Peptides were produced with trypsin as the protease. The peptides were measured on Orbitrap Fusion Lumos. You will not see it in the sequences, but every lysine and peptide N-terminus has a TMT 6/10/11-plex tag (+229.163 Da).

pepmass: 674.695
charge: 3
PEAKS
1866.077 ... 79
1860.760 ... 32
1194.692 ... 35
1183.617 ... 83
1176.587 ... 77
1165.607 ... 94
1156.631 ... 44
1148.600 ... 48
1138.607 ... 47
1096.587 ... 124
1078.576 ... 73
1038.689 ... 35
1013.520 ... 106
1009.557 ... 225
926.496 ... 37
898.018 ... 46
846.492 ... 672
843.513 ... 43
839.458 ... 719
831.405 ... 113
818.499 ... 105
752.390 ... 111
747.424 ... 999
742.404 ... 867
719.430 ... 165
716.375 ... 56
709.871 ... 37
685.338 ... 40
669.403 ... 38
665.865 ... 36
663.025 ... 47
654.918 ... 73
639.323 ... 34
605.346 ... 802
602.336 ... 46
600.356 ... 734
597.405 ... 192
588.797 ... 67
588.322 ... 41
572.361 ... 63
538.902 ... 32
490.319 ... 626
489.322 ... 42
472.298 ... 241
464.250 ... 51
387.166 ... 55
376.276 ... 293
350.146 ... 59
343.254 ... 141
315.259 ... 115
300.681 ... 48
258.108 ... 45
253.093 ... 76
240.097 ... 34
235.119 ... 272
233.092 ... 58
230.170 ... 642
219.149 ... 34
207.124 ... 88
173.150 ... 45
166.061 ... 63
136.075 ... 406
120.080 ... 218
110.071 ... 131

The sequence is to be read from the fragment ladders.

Precursor neutral mass is 2021.063 Da (m/z 674.695, charge state 3+).

y series, read from the C-terminus, starting from water plus a proton (19.018):
y1 376.276: +357.258 = K(+229.16)
y2 490.319: +114.043 = N
y3 605.346: +115.027 = D
y4 742.404: +137.058 = H
y5 839.458: +97.054 = P
y6 926.496: +87.038 = S
y7 1013.520: +87.024 = S
y8 1176.587: +163.067 = Y
Interval from the last y ion to the full peptide (MH+): 845.48 = a gap, not read here

With a proton (1.007) as the starting point, the b ladder from the N-terminus reads:
b1 343.254: +342.247 = L/I with the terminal +229.16
b2 472.298: +129.044 = E
b3 600.356: +128.058 = Q
b4 747.424: +147.068 = F
b5 846.492: +99.068 = V
b6 1009.557: +163.065 = Y
b7 1096.587: +87.030 = S
b8 1183.617: +87.030 = S

The matching peptide is IEQFVYSSPHDNK; 2021.062 Da is its calculated mass. Caveat: nothing in these steps tells L from I.

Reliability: 99%
Fragment ions:
b4	747.424
y4	742.404
y3	605.346
b3	600.356
y5	839.458
b5	846.492
cleaved tag	230.170
y2	490.319
immonium Y	136.075
y1	376.276
internal PH	235.119
b2	472.298
b6	1009.557
immonium F	120.080
a4	719.430
b1	343.254
immonium H	110.071
b7	1096.587
a1	315.259
y12-H2O²⁺	831.405
y7	1013.520
a5	818.499
b8-H2O	1165.607
internal PH-CO	207.124
b8	1183.617
y8	1176.587
internal HD	253.093
b7-H2O	1078.576
y8²⁺	588.797
a3	572.361
internal PHD	350.146
internal EQ	258.108
y3-NH3	588.322
y6	926.496
internal EQ-H2O	240.097